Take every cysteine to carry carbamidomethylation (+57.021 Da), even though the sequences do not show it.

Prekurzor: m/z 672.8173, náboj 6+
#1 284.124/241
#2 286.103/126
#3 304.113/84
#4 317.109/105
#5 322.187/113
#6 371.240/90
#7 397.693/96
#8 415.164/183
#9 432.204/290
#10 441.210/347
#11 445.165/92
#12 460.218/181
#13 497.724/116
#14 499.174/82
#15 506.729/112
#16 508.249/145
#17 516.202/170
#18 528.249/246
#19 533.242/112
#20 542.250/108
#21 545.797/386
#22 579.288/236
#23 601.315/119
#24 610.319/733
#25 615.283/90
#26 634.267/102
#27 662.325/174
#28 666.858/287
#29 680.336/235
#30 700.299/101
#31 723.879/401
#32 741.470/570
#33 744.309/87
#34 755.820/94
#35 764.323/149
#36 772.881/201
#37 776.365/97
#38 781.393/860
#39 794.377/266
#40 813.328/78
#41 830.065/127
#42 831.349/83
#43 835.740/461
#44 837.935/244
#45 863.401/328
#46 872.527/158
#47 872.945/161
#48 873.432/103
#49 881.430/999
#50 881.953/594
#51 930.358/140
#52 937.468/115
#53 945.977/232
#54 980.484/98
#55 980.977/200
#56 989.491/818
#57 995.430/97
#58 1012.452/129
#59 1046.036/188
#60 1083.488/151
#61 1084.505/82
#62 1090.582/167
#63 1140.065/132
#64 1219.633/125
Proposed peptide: ALHGEATNSMASDNQPEGMISESLDNLESMMPNKVRK
Posterior probability: 0.99
Monoisotopic mass: 4030.8493 Da; Share of listed intensity explained: 80%; Cleavages seen: 21 of 36; Measured neutral mass: 4030.860 Da; Stretches of unproven order: A1-H3, G4-E5, S12-N14, P16-E17, G18-M19, E22-S23, S29-M31, P32-K37
Interpreted peaks: [(284.124, "internal PEG"), (286.103, "internal SES-H2O"), (304.113, "internal SES"), (317.109, "internal SDN"), (322.187, "b3"), (371.240, "y6++"), (397.693, "b8++"), (415.164, "internal PEGM"), (432.204, "b9-H2O++"), (441.210, "b9++"), (445.165, "internal SDNQ"), (497.724, "b10-H2O++"), (506.729, "b10++"), (508.249, "b5"), (528.249, "internal PEGMI"), (533.242, "b11-H2O++"), (542.250, "b11++"), (545.797, "y9++"), (579.288, "b6"), (601.315, "y10-H2O++"), (610.319, "y10++"), (615.283, "internal PEGMIS"), (634.267, "b13-H2O++"), (662.325, "b7-H2O"), (666.858, "y11++"), (680.336, "b7"), (700.299, "b14++"), (723.879, "y12++"), (741.470, "y6"), (755.820, "b15-NH3++"), (764.323, "b15++"), (772.881, "y13-NH3++"), (776.365, "b8-H2O"), (781.393, "y13++"), (794.377, "b8"), (835.740, "y22+++"), (837.935, "y14++"), (863.401, "b9-H2O"), (872.945, "y15-NH3++"), (937.468, "y16-NH3++"), (945.977, "y16++"), (980.484, "y17-H2O++"), (980.977, "y17-NH3++"), (989.491, "y17++"), (995.430, "b10-NH3"), (1012.452, "b10"), (1046.036, "y18++"), (1083.488, "b11"), (1090.582, "y9"), (1140.065, "y20++"), (1219.633, "y10")]

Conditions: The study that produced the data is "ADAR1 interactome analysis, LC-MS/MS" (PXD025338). The sample material stems from Homo sapiens. Transduced HEK-293T cells lysed in 1% NP-40; anti-FLAG or anti-MYC immunoprecipitation, urea wash and 8 M urea elution; LC-MS/MS on Q Exactive, searched as human isoforms database. Conditions of this sample: strain: HEK-293T; material: cells. Cleaved with trypsin. Note that the data were acquired on Q Exactive with HCD fragmentation.